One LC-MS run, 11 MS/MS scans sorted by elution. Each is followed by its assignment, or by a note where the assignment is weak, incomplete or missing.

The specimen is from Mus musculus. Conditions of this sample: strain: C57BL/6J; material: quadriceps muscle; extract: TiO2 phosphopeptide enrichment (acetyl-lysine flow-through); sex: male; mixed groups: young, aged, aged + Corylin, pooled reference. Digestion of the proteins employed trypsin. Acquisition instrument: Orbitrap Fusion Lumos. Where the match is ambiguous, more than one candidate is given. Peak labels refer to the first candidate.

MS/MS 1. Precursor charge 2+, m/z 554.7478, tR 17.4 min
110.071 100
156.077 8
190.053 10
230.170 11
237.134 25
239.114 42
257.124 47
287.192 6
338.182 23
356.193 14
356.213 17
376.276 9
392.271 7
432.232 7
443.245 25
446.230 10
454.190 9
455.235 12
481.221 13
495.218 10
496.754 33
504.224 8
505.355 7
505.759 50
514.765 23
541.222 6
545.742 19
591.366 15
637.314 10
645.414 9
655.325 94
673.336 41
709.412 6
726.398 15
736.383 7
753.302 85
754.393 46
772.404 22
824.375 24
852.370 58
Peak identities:
m/z 257.124: y2
m/z 356.193: y3
m/z 287.192: b1
m/z 454.190: b2
m/z 541.222: b3
m/z 753.302: b5
m/z 852.370: b6
m/z 495.218: b7 2+
m/z 239.114: y2-H2O
m/z 338.182: y3-H2O
m/z 356.213: b2-H3PO4
m/z 443.245: b3-H3PO4
m/z 655.325: b5-H3PO4
m/z 754.393: b6-H3PO4
m/z 446.230: b7-H3PO4 2+
m/z 824.375: a6
m/z 505.759: p-H3PO4 2+
m/z 545.742: p-H2O 2+
m/z 237.134: internal VH
m/z 110.071: immonium H
m/z 230.170: intact tag
Putative peptide: (tmt)-GS(ph)SPDVHT, 95%
Modifications: a TMT 6/10/11-plex tag on the N-terminus and phosphorylation on S2; Molecular formula: C40[13C]4H71N11[15N]O19P; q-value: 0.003; Protein's organism: Mus musculus

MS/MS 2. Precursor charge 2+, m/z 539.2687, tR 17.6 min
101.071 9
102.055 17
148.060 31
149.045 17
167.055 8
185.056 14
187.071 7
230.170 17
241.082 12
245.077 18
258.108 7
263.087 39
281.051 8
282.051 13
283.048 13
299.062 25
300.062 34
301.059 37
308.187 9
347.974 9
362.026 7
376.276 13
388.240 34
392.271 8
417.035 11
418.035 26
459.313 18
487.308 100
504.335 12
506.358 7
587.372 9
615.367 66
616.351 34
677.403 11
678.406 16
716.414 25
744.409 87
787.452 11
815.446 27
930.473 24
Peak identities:
m/z 148.060: y1
m/z 263.087: y2
m/z 388.240: b2
m/z 487.308: b3
m/z 615.367: b4
m/z 744.409: b5
m/z 815.446: b6
m/z 930.473: b7
m/z 245.077: y2-H2O
m/z 459.313: a3
m/z 587.372: a4
m/z 716.414: a5
m/z 787.452: a6
m/z 187.071: internal AD
m/z 258.108: internal QQ(deam)
m/z 101.071: immonium Q
m/z 102.055: immonium E
m/z 230.170: intact tag
Putative peptide: (tmt)-GTVQQ(deam)ADE, 95%
Modifications: a TMT 6/10/11-plex tag on the N-terminus and deamidation on Q5; Molecular formula: C41[13C]4H73N10[15N]O19; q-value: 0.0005

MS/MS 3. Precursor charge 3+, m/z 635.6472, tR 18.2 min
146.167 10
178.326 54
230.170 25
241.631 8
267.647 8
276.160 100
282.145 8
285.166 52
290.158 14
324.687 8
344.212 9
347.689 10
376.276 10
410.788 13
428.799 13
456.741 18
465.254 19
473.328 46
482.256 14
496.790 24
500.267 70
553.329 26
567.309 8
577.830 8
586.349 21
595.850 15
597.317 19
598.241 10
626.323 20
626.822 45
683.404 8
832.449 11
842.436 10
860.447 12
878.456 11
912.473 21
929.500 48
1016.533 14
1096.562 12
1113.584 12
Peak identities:
m/z 832.449: y5
m/z 929.500: y6
m/z 465.254: y6 2+
m/z 1016.533: y7
m/z 1113.584: y8
m/z 344.212: b1
m/z 598.241: b3
m/z 912.473: y6-NH3
m/z 456.741: y6-NH3 2+
m/z 1096.562: y8-NH3
m/z 500.267: b3-H3PO4
m/z 597.317: b4-H3PO4
m/z 878.456: b7-H3PO4
m/z 282.145: internal PPS
m/z 586.349: internal NK(tmt)N
m/z 683.404: internal PNK(tmt)N
m/z 230.170: intact tag
Putative peptide: (tmt)-NSS(ph)PPPSPNK(tmt)NNN, 70%; or (tmt)-NS(ph)SPPPSPNK(tmt)NNN, 25%
The peaks do not settle the modification site.
Protein's organism: Mus musculus

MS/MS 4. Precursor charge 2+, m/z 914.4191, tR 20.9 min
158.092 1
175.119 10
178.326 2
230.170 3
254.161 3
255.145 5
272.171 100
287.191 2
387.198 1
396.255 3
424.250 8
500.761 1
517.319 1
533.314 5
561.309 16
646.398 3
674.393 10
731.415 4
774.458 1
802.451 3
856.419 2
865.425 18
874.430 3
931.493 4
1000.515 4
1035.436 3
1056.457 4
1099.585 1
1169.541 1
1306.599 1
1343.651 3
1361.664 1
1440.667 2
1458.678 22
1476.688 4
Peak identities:
m/z 175.119: y1
m/z 272.171: y2
m/z 387.198: y3
m/z 287.191: b1
m/z 424.250: b2
m/z 561.309: b3
m/z 674.393: b4
m/z 731.415: b5
m/z 802.451: b6
m/z 931.493: b7
m/z 158.092: y1-NH3
m/z 254.161: y2-H2O
m/z 255.145: y2-NH3
m/z 1056.457: y10-H3PO4
m/z 1169.541: y11-H3PO4
m/z 1306.599: y12-H3PO4
m/z 1000.515: b8-H3PO4
m/z 500.761: b8-H3PO4 2+
m/z 1099.585: b9-H3PO4
m/z 1343.651: b11-H3PO4
m/z 1458.678: b12-H3PO4
m/z 396.255: a2
m/z 533.314: a3
m/z 646.398: a4
m/z 774.458: a6
m/z 865.425: p-H3PO4 2+
m/z 230.170: intact tag
Putative peptide: (tmt)-GHHIGAQ(deam)S(ph)VEDDPR, 90%
Modifications: a TMT 6/10/11-plex tag on the N-terminus, deamidation on Q7 and phosphorylation on S8; Molecular formula: C70[13C]4H116N22[15N]O29P; Protein's organism: Mus musculus

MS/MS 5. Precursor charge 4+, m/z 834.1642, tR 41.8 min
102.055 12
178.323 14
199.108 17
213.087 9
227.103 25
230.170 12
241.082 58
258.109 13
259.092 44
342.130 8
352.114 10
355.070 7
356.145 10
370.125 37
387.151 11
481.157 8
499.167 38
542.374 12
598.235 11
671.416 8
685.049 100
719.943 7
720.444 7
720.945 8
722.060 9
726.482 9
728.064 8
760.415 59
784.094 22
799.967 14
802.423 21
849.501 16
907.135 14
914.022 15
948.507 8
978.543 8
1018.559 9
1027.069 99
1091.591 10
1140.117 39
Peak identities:
m/z 726.482: y4
m/z 542.374: y5 2+
m/z 671.416: y7 2+
m/z 102.055: immonium E
m/z 230.170: intact tag
Putative peptide: (tmt)-SDEETEQVEEEAQEEEEK(tmt)PRPK(tmt) via the M+1 peak, 30%; or (tmt)-SDEETEQVEEEAQ(deam)EEEEK(tmt)PRPK(tmt), 15%; or (tmt)-SDEETEQ(deam)VEEEAQEEEEK(tmt)PRPK(tmt), 15%
The 1 Da shift has two readings: isotope or deamidation.

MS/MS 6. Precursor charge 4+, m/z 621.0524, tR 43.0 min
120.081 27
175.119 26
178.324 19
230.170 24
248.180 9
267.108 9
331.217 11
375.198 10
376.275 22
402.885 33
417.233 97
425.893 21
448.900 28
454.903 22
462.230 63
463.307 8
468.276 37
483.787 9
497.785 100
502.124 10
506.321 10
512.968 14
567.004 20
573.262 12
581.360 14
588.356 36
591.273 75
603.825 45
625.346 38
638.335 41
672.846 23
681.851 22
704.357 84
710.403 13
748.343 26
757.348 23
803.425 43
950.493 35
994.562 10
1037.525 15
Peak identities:
m/z 175.119: y1
m/z 375.198: y3
m/z 462.230: y4
m/z 591.273: y5
m/z 704.357: y6
m/z 803.425: y7
m/z 950.493: y8
m/z 1037.525: y9
m/z 331.217: b1
m/z 468.276: b2
m/z 581.360: b3
m/z 710.403: b4
m/z 994.562: b6
m/z 497.785: b6 2+
m/z 603.825: b8 2+
m/z 402.885: b8 3+
m/z 573.262: y5-H2O
m/z 757.348: b11-H2O 2+
m/z 120.081: immonium F
m/z 230.170: intact tag
Putative peptide: (tmt)-THIEQRPDC(triox)SSFVIESAER, 85%
Modifications: a TMT 6/10/11-plex tag on the N-terminus and trioxidation on C9; Molecular formula: C100[13C]4H166N29[15N]O38S; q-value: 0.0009; Protein's organism: Mus musculus

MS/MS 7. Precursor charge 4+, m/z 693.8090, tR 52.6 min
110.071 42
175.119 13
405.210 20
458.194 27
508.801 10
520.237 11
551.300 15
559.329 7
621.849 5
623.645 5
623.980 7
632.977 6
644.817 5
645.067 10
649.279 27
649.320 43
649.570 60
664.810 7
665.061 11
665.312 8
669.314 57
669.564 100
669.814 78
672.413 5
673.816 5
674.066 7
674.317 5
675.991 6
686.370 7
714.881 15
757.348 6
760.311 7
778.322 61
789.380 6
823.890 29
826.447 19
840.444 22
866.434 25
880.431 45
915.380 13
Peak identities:
m/z 175.119: y1
m/z 559.329: b3
m/z 672.413: b4
m/z 508.801: b7 2+
m/z 621.849: b9 2+
m/z 686.370: b10 2+
m/z 714.881: b11 2+
m/z 789.380: b12 2+
m/z 760.311: y6-NH3
m/z 823.890: b13-H3PO4 2+
m/z 880.431: b14-H3PO4 2+
m/z 110.071: immonium H
Putative peptide: (tmt)-DLTLSTRPEEGC(mmts)S(ph)LHEEDTQR via the M+1 peak, 60%; or (tmt)-DLTLSTRPEEGC(mmts)SLHEEDT(ph)Q(deam)R, 5%

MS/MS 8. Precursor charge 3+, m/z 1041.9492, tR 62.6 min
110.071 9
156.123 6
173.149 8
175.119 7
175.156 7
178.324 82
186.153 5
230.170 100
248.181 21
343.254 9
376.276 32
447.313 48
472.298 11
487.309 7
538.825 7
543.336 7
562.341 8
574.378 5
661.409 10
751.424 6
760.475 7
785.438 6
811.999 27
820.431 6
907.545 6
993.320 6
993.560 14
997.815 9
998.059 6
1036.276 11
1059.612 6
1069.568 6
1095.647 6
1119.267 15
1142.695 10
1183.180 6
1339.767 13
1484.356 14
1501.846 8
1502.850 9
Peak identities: none made
Putative peptide: unidentified

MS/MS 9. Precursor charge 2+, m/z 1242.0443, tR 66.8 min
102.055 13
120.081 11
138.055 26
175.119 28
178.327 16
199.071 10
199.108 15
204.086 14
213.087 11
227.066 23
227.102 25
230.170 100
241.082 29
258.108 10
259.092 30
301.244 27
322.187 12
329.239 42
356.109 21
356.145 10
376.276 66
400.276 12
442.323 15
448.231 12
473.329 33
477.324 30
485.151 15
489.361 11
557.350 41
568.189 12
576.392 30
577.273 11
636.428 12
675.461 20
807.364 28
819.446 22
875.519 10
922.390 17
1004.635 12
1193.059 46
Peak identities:
m/z 175.119: y1
m/z 322.187: y2
m/z 329.239: b1
m/z 442.323: b2
m/z 557.350: b3
m/z 819.446: b5
m/z 448.231: y4-H3PO4
m/z 577.273: y5-H3PO4
m/z 807.364: y7-H3PO4
m/z 922.390: y8-H3PO4
m/z 301.244: a1
m/z 102.055: immonium E
m/z 120.081: immonium F
m/z 230.170: intact tag
Putative peptide: (tmt)-VIDFDENTALDDTEEGS(ph)FR via the M+1 peak, 85%
Modifications: a TMT 6/10/11-plex tag on the N-terminus and phosphorylation on S17; Molecular formula: C100[13C]4H158N24[15N]O43P; Protein's organism: Mus musculus

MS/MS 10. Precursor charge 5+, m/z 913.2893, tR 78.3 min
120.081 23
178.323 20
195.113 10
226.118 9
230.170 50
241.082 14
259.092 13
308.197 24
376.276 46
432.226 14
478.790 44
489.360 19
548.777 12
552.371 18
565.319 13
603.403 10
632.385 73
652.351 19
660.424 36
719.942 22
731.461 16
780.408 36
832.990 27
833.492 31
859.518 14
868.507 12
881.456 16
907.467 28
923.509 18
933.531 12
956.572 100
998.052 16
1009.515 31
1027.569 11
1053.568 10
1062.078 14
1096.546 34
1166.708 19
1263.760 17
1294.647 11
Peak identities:
m/z 376.276: y1
m/z 489.360: y2
m/z 603.403: y3
m/z 660.424: y4
m/z 731.461: y5
m/z 859.518: y7
m/z 956.572: y8
m/z 478.790: y8 2+
m/z 1166.708: y10
m/z 1263.760: y11
m/z 632.385: y11 2+
m/z 565.319: b3
m/z 652.351: b4
m/z 780.408: b5
m/z 881.456: b6
m/z 1009.515: b7
m/z 1096.546: b8
m/z 1294.647: b10
m/z 923.509: b13 2+
m/z 195.113: internal PP
m/z 226.118: internal PGA
m/z 308.197: internal PPL
m/z 552.371: internal PPK(tmt)
m/z 120.081: immonium F
m/z 230.170: intact tag
Putative peptide: (tmt)-FTSSQTQSPTPPK(tmt)PPS(ph)PSFELGLSNFPPLPGAAGNLK(tmt) via the M+1 peak, 60%; or (tmt)-FTSSQTQSPTPPK(tmt)PPSPS(ph)FELGLSNFPPLPGAAGNLK(tmt) via the M+1 peak, 15%; or (tmt)-FTSSQTQSPTPPK(tmt)PPSPSFELGLS(ph)NFPPLPGAAGNLK(tmt) via the M+1 peak, 15%
The peaks do not settle the modification site.
Protein's organism: Mus musculus

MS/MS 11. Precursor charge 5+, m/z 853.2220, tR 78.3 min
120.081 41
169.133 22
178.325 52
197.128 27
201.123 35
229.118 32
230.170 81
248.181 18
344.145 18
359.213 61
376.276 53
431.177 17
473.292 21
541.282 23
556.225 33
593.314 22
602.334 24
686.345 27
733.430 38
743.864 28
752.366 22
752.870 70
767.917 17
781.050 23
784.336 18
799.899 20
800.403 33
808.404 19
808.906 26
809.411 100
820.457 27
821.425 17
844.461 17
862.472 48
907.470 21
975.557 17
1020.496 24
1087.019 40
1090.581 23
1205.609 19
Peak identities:
m/z 733.430: y4
m/z 862.472: y5
m/z 975.557: y6
m/z 1090.581: y7
m/z 1205.609: y8
m/z 359.213: b1
m/z 752.870: b9 2+
m/z 809.411: b10 2+
m/z 907.470: b12 2+
m/z 1087.019: b15 2+
m/z 844.461: y5-H2O
m/z 593.314: b6-H2O 2+
m/z 743.864: b9-H2O 2+
m/z 800.403: b10-H2O 2+
m/z 1020.496: b14-H2O 2+
m/z 169.133: internal PV-CO
m/z 197.128: internal PV
m/z 201.123: internal LS
m/z 229.118: internal VE
m/z 344.145: internal VED
m/z 431.177: internal DLSD
m/z 473.292: internal K(tmt)D
m/z 556.225: internal PVEDD
m/z 602.334: internal EK(tmt)D
m/z 230.170: intact tag
Putative peptide: (tmt)-EPW(diox)DGK(tmt)DGELPVEDDIDLSDVELDDLEK(tmt)DEL, 35%